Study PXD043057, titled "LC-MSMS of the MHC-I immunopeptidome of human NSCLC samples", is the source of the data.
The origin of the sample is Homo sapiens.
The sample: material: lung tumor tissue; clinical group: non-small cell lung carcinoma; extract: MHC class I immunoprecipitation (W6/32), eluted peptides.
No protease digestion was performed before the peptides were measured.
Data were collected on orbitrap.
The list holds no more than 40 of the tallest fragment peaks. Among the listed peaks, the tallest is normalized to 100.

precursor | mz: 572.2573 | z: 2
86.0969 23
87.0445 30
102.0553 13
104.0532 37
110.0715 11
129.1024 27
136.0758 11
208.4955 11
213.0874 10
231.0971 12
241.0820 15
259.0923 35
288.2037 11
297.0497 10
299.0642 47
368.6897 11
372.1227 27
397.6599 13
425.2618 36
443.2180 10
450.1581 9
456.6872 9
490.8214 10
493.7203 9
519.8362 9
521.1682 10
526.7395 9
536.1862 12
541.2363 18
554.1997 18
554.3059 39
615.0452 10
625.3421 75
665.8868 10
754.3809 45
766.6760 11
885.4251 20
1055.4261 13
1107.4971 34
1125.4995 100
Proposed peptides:
#1 EEMEAEHRL [0.99]
PTMs: none
Elemental formula: C46H74N14O18S
Bonds covered: 6 of 8
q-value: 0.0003
Protein match: DNA polymerase delta catalytic subunit (POLD1, P28340)
Position in protein: 42-50
Organism: Homo sapiens
Neutral mass: 1142.500 Da
Peak assignments: 625.3421 [y5], 754.3809 [y6], 554.3059 [y4], 104.0532 [imm(M)], 425.2618 [y3], 259.0923 [b2], 372.1227 [b3-H2O], 86.0969 [imm(L/I)], 885.4251 [y7], 241.0820 [b2-H2O], 102.0553 [a1], 231.0971 [a2], 368.6897 [y6-H2O++], 288.2037 [y2], 110.0715 [imm(H)], 443.2180 [y7++]